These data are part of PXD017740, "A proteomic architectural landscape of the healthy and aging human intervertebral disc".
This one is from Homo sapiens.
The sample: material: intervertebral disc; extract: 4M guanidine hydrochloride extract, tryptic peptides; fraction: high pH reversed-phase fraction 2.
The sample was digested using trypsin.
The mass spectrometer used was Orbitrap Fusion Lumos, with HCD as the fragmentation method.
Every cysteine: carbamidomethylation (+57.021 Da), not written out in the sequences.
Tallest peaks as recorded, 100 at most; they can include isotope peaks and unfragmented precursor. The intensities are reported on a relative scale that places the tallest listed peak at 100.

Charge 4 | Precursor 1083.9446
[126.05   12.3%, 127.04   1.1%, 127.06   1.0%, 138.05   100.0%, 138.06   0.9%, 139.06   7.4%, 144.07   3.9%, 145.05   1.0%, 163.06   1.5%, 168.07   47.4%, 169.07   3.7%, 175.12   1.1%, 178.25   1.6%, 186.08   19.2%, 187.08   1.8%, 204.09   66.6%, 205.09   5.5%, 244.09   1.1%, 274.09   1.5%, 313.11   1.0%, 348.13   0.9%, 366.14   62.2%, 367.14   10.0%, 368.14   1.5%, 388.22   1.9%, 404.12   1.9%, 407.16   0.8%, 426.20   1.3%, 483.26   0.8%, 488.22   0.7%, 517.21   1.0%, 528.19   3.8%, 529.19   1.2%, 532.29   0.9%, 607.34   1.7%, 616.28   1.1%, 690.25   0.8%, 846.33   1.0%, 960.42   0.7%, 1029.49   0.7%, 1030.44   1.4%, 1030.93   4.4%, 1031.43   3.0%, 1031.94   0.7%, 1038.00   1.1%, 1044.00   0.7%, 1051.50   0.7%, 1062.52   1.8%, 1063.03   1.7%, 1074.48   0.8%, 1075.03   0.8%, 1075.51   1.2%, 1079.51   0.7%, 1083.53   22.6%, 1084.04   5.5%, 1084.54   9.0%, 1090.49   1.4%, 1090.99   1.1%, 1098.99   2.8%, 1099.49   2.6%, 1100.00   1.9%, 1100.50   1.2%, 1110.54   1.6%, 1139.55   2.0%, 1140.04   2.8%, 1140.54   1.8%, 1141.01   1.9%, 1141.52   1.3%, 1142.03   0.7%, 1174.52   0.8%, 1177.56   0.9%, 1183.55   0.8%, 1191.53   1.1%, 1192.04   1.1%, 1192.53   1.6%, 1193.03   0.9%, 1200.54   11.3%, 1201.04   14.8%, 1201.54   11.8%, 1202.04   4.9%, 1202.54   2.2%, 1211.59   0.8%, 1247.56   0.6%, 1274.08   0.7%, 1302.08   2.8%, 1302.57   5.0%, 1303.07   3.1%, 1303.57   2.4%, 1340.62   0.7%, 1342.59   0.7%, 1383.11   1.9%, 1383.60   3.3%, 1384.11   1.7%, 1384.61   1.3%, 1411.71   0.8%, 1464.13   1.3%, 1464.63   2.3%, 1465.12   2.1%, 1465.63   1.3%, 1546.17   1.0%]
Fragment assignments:
138.05	HexNAc fragment
204.09	HexNAc
366.14	HexHexNAc
168.07	HexNAc-2H2O
186.08	HexNAc-H2O
1201.04	Y1^2+i
1201.54	Y1^2+2i
1200.54	Y1^2
367.14	HexHexNAc+i
139.06	HexNAc fragment+i
205.09	HexNAc+i
1302.57	Y2^2+i
1202.04	Y1^2+3i
144.07	HexNAc fragment
528.19	Hex2HexNAc
169.07	HexNAc-2H2O+i
1383.60	Y3^2+i
1303.07	Y2^2+2i
1098.99	Y0^2
1302.08	Y2^2
1099.49	Y0^2+i
1303.57	Y2^2+3i
1464.63	Y4^2+i
1465.12	Y4^2+2i
1383.11	Y3^2
1100.00	Y0^2+2i
404.12	b(3)
187.08	HexNAc-H2O+i
1384.11	Y3^2+2i
368.14	HexHexNAc+2i
1030.44	Y5^3
1464.13	Y4^2
1465.63	Y4^2+3i
1384.61	Y3^2+3i
529.19	Hex2HexNAc+i
1100.50	Y0^2+3i
616.28	b(5)
244.09	b(2)
846.33	b(7)
488.22	CIVD internal
Candidates:
  DQCIVDDITYNVNDTFHK, glycosylated (about 2134 Da of glycan, composition uncertain), taking the precursor as the M+2 isotope peak, probability 0.90
Precursor neutral mass: 4331.749 Da